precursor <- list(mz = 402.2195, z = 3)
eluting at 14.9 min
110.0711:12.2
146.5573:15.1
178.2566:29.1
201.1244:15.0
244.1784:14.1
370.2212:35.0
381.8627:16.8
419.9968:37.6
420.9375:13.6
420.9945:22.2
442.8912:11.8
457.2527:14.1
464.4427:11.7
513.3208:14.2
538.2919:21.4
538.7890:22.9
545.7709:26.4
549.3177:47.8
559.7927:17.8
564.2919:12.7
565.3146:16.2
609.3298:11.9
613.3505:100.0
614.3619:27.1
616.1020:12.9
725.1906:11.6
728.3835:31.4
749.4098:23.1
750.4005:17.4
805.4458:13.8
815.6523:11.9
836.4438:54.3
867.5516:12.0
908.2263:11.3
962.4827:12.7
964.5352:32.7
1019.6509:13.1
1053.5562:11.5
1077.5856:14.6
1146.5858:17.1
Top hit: HSKSRDSFLK (confidence 99%)
Matched intensity: 44%
Cleavages seen: 7 of 9
Organism: Homo sapiens
Interpreted peaks:
- 609.3298: y5
- 244.1784: z2 +LK
- 749.4098: z6
- 836.4438: z7 +S
- 964.5352: z8 +K
- 370.2212: c3 +HSK
- 457.2527: c4 +S
- 613.3505: c5 +R
- 728.3835: c6 +D
- 962.4827: c8 +SF
- 538.2919: c9^2+ +L
- 110.0711: imm. H
- 538.7890: c9^2+ isotope

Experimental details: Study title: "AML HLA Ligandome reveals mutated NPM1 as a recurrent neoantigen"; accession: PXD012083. The sample material stems from Homo sapiens. Sample conditions: clinical group: acute myeloid leukemia; extract: HLA-bound peptides (immunoprecipitation). Which protease was used? None; the peptides were measured undigested. Ions fragmented via EThcD.